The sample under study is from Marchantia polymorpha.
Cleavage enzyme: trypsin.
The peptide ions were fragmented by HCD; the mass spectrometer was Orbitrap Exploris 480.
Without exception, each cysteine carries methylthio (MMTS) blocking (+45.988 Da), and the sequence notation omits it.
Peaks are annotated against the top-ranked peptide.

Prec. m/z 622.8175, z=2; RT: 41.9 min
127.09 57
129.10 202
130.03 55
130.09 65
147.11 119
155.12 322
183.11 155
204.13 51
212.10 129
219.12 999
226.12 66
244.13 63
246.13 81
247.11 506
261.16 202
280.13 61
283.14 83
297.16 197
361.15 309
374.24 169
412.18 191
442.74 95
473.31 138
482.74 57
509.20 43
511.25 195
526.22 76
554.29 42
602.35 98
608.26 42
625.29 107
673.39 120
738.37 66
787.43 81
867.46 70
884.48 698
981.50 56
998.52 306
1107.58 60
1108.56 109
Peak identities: 147.11 = y1; 261.16 = y2; 374.24 = y3; 473.31 = y4; 602.35 = y5; 673.39 = y6; 787.43 = y7; 884.48 = y8; 442.74 = y8 2+; 998.52 = y9; 247.11 = b2; 361.15 = b3; 129.10 = y1-H2O; 130.09 = y1-NH3; 244.13 = y2-NH3; 867.46 = y8-NH3; 981.50 = y9-NH3; 183.11 = b2-CH4SO; 297.16 = b3-CH4SO; 219.12 = a2; 212.10 = internal-NP; 283.14 = internal-PNA; 412.18 = internal-PNAE; 511.25 = internal-PNAEV
Peptide candidates:
1. M(ox)VNPNAEVLNK - secure
Mods: oxidation on M1
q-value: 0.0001
From protein: T-complex protein 1 subunit zeta (AXG93_777s1070, A0A176VNV5)
Position in protein: 73-83
Precursor neutral mass: 1243.620 Da
Order taken from the database: M1-V2